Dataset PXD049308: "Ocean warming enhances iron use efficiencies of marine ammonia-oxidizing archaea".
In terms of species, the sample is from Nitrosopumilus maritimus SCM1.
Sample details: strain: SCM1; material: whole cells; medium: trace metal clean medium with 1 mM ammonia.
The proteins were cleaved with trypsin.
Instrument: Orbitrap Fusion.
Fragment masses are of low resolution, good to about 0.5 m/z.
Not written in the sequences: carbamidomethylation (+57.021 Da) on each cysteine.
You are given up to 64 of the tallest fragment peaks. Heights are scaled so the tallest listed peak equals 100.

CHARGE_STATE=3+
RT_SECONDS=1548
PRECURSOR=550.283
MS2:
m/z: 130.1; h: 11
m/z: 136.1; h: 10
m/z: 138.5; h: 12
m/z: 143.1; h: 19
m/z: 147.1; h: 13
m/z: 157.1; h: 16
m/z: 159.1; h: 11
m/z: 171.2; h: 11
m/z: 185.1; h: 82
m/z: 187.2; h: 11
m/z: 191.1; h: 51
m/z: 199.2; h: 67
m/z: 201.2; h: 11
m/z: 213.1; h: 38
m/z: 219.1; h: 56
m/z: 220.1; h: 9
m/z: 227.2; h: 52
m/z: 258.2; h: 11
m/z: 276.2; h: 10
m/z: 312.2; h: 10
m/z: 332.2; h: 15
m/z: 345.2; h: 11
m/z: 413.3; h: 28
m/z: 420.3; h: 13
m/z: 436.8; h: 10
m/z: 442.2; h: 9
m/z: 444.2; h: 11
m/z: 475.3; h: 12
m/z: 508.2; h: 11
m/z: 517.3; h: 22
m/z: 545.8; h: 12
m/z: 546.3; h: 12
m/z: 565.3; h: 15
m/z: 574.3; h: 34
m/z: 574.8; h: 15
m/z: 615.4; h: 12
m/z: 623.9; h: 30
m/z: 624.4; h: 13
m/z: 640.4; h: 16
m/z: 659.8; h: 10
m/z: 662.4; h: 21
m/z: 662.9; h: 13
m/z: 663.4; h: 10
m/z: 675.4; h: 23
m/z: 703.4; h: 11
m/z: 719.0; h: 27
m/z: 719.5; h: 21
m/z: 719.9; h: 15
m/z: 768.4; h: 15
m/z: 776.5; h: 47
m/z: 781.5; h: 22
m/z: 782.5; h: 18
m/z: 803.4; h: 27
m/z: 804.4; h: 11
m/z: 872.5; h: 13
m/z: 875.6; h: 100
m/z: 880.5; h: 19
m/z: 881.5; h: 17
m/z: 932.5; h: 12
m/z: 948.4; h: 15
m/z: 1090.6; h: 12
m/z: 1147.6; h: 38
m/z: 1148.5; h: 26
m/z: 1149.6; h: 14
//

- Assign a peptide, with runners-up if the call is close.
  FALAVGGTEYNIHEK (confidence 99%)

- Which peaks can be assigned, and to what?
  m/z 130.1: y1-NH3
m/z 136.1: immonium Y
m/z 147.1: y1
m/z 191.1: a2
m/z 201.2: b2-H2O
m/z 219.1: b2
m/z 258.2: y2-H2O
m/z 276.2: y2
m/z 332.2: b3
m/z 413.3: y3
m/z 508.2: y4-H2O or y8-H2O(2+)
m/z 517.3: y8(2+)
m/z 545.8: y9(2+)
m/z 574.3: y10(2+)
m/z 623.9: y11(2+)
m/z 640.4: y5
m/z 803.4: y6
m/z 804.4: y6 isotope
m/z 932.5: y7
m/z 1090.6: y9
m/z 1147.6: y10
m/z 1148.5: y10 isotope

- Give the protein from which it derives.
  Anhydromevalonate phosphate decarboxylase (Nmar_1597, A9A615), residues 66 to 80.